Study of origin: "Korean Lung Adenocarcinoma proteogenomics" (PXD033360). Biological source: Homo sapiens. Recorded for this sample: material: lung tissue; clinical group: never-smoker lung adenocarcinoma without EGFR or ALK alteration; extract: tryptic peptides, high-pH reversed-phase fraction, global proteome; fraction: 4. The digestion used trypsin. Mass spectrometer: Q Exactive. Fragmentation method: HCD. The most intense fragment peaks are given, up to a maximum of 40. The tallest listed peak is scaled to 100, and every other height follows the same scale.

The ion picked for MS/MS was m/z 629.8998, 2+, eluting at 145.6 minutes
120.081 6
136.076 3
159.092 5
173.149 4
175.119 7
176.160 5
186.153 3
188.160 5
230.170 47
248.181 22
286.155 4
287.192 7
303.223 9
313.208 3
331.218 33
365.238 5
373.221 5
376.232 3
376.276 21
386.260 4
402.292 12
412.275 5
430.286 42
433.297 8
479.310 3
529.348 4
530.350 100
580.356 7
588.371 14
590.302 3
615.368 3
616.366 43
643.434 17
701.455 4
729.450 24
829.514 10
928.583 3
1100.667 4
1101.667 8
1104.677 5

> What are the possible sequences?
(tmt)-TVWLPGK(tmt)
Confidence: 99%

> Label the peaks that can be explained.
376.276 (y1); 433.297 (y2); 530.350 (y3); 643.434 (y4); 829.514 (y5); 928.583 (y6); 331.218 (b1); 430.286 (b2); 616.366 (b3); 729.450 (b4); 412.275 (b2-H2O); 303.223 (a1); 402.292 (a2); 588.371 (a3); 701.455 (a4); 286.155 (int VW); 159.092 (imm(W)); 230.170 (cleaved tag)

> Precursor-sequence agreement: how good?
Calculated m/z: 629.8998; error: 0.0 ppm.

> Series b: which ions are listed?
b1, b2, b3 and b4.

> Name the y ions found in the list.
y1, y2, y3, y4, y5 and y6.